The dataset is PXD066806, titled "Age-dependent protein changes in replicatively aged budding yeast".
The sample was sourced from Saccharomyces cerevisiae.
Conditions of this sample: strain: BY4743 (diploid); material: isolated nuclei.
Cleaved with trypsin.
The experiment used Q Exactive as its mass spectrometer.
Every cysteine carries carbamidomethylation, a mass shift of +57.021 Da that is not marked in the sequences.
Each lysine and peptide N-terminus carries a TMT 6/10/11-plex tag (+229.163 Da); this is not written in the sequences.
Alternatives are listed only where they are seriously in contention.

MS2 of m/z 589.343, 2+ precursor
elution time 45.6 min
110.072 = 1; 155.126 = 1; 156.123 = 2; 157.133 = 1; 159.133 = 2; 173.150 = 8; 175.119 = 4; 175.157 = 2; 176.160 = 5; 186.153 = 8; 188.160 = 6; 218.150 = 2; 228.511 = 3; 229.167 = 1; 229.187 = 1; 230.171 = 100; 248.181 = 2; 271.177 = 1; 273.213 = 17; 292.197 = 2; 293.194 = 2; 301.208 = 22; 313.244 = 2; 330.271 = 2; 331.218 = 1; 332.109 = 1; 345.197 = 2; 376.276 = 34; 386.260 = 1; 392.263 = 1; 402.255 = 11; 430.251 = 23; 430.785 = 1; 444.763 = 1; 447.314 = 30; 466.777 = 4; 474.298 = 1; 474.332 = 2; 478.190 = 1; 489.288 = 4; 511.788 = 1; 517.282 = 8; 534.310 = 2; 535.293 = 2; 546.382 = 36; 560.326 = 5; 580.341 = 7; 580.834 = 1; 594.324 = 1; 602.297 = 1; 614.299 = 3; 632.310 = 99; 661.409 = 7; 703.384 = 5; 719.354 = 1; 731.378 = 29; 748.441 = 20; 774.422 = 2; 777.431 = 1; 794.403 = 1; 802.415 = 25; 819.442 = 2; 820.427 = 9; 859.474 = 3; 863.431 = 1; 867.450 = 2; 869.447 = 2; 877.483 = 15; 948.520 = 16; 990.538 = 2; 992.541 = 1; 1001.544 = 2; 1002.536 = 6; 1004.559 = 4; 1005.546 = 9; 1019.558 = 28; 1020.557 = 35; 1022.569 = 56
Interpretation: AESDVAK, probability 0.99
Mods: only the fixed ones; Calculated mass: 1176.6756 Da; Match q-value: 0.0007; Protein match: Large ribosomal subunit protein uL13A (RPL16A, P26784); Location: 186-192; Species: Saccharomyces cerevisiae; Observed mass: 1176.671 Da; Order taken from the database: none
Annotated peaks: intact tag 230.171; a1 273.213; b1 301.208; int ESD 332.109; y1 376.276; a2 402.255; b2 430.251; y2 447.314; a3 489.288; b3 517.282; y3 546.382; precursor-H2O++ 580.341; precursor-NH3++ 580.834; b4-H2O 614.299; b4 632.310; y4 661.409; a5 703.384; b5 731.378; y5 748.441; a6 774.422; b6 802.415; y6-H2O 859.474; y6 877.483